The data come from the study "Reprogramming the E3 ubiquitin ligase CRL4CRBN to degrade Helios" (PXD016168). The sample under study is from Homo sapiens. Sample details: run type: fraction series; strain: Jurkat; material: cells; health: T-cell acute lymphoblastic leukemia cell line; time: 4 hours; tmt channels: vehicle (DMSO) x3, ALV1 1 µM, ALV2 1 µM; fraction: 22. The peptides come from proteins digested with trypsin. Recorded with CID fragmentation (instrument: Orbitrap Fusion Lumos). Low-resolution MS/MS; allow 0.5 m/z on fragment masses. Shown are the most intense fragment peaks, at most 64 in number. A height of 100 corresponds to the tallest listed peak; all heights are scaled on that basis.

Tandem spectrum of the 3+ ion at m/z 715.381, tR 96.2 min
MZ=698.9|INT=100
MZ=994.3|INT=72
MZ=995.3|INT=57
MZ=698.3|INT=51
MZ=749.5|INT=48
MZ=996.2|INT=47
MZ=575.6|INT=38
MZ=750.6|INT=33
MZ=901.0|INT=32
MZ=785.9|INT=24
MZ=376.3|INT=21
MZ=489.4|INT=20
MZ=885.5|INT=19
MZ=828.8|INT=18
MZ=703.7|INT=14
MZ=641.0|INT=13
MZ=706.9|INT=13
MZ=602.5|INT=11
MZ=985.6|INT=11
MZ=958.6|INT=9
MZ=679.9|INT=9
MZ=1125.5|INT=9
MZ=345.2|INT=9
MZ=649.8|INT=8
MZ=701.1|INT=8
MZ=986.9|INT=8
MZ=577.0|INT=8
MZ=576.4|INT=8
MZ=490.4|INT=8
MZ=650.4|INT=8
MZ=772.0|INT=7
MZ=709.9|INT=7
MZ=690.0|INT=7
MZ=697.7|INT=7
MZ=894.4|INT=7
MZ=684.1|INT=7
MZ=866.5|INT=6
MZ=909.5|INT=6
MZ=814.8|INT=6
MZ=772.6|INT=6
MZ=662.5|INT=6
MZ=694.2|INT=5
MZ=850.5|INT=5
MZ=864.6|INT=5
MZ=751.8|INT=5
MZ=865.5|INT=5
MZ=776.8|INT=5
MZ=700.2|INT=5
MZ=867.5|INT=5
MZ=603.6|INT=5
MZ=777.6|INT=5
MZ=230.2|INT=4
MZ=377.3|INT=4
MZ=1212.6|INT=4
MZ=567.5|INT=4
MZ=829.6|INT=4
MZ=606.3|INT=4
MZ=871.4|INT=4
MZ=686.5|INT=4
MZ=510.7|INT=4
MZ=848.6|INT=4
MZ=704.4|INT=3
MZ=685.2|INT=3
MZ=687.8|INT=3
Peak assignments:
y1+ +K[+229.1629] 376.3
y2+ +I 489.4
y3+ +L 602.5
y4+ +F 749.5
y5+ +D 864.6
y7++ +RE 575.6
y10++ +QYE 785.9
b1+ +[+229.1629]-D 345.2
b5+ 866.5
b8++ +ERE 641.0
b9++ +D 698.3
b10++ +F 772.0
b11++ +L 828.8
y1+ isotope 377.3
y2+ isotope 490.4
y3+ isotope 603.6
Putative peptide: [+229.1629]-DTEQYEREDFLIK[+229.1629], 99%
Molecular formula: C90[13C]8H152N20[15N]2O31; Bonds covered: 9 of 12; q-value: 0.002; From protein: Periodic tryptophan protein 1 homolog (PWP1, Q13610); Location: 134-146; Stretches of unproven order: T2-E3, Q4-Y5, R7-E8